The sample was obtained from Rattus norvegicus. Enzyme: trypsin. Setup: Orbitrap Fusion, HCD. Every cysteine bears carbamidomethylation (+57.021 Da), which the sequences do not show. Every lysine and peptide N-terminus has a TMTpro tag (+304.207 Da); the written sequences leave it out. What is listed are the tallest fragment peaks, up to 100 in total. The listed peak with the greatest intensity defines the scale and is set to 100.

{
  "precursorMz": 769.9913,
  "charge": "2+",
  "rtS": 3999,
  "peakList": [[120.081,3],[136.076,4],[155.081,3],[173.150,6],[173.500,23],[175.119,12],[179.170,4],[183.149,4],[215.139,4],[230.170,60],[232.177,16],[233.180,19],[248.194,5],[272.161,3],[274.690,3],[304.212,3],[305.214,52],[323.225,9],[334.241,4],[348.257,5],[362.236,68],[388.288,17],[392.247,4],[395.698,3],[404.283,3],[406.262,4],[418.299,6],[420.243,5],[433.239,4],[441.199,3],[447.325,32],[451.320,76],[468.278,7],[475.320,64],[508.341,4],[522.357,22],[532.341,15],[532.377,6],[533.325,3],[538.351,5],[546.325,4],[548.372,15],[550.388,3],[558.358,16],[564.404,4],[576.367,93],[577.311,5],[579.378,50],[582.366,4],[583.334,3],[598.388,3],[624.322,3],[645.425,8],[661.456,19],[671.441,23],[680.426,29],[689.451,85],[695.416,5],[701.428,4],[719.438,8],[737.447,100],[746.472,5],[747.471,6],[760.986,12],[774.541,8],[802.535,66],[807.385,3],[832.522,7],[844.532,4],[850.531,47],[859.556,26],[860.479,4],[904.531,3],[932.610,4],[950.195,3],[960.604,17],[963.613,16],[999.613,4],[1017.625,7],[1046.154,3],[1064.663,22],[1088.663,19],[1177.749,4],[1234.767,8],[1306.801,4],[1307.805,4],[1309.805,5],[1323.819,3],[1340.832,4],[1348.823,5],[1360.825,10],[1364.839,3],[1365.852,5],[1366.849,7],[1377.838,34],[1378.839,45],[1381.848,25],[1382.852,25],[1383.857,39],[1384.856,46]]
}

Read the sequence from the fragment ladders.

The precursor m/z of 769.9913 at charge 2+ translates to a neutral mass of 1537.968 Da.

y ions, from the C-terminus, starting at water plus a proton (19.018):
y1 451.320: +432.302 = K(+304.21)
y2 579.378: +128.058 = Q
y3 680.426: +101.048 = T
y5 850.531: +170.105 = possibly A + V, or G + L/I
y6 963.613: +113.082 = L/I
Interval from the last y ion to the full peptide (MH+): 575.36 = an unresolved gap

With a proton (1.007) as the starting point, the b ladder from the N-terminus reads:
b1 418.299: +417.292 = L/I with the terminal +304.21
b3 576.367: +158.068 = possibly A + S, or G + T
b4 689.451: +113.084 = L/I
b5 746.472: +57.021 = G
b6 859.556: +113.084 = L/I
b7 960.604: +101.048 = T
b8 1088.663: +128.059 = Q
Between the last b ion and the whole peptide (MH+ - H2O): 432.30 = K(+304.21)

So far the sequence reads L[158.068 Da]LGLTQK, with masses in place of the unread parts. Read L as L or I.

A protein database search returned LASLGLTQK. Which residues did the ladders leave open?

158.068: AS, 158.069 by calculation
Total: 1537.969 Da calculated, 1537.968 Da from the precursor.

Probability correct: 98%
Marked peaks: 451.320 y(1) +K | 579.378 y(2) +Q | 680.426 y(3) +T | 850.531 y(5) +GL | 963.613 y(6) +L | 418.299 b(1) +L | 576.367 b(3) +AS | 689.451 b(4) +L | 746.472 b(5) +G | 859.556 b(6) +L | 960.604 b(7) +T | 1088.663 b(8) +Q | 832.522 y(5)-18 | 558.358 b(3)-18 | 671.441 b(4)-18 | 548.372 a(3) | 661.456 a(4) | 932.610 a(7) | 760.986 precursor-18(2+) | 272.161 internal ASL | 305.214 whole tag